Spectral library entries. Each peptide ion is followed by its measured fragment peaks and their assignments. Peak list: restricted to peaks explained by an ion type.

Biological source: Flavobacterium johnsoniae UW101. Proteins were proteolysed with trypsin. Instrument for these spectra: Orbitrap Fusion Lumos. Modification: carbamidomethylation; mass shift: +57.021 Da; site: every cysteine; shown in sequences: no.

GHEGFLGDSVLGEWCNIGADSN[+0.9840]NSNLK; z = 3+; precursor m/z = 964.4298
159.091	694	W immonium
171.112	77	int LG
187.070	68	int EG
195.087	237	b(2)
200.138	119	int NI-CO
202.081	97	int NS
228.133	106	int NI
244.091	68	int GAD
260.196	104	y(2)
275.079	187	int CN
299.098	58	int SN[+0.9840]N-H2O
300.154	66	int LGE
317.108	81	int SN[+0.9840]N
324.129	207	b(3)
347.115	125	int WC
357.212	91	y(3)-NH3
374.238	127	y(3)
381.149	131	b(4)
429.208	58	int NSNL
444.242	105	y(4)-NH3
461.159	94	int WCN
461.270	228	y(4)
500.223	138	b(10)++
528.219	229	b(5)
558.280	60	y(5)-NH3
575.312	564	y(5)
613.307	74	a(6)
641.302	257	b(6)
690.337	205	y(6)
759.360	90	y(7)-H2O
777.369	449	y(7)
813.352	183	b(8)
882.370	157	b(9)-H2O
892.395	237	y(8)
900.378	202	b(9)
971.459	118	a(10)
981.438	281	b(10)-H2O
999.447	271	b(10)
1002.443	94	y(10)-H2O
1003.429	90	y(10)-NH3
1020.455	999	y(10)
1094.515	69	b(11)-H2O
1112.529	249	b(11)
1133.538	157	y(11)
1169.551	140	b(12)
1247.584	122	y(12)
1270.593	72	a(13)
1298.592	335	b(13)
1407.613	118	y(13)
1484.665	79	b(14)
Confidence: 95%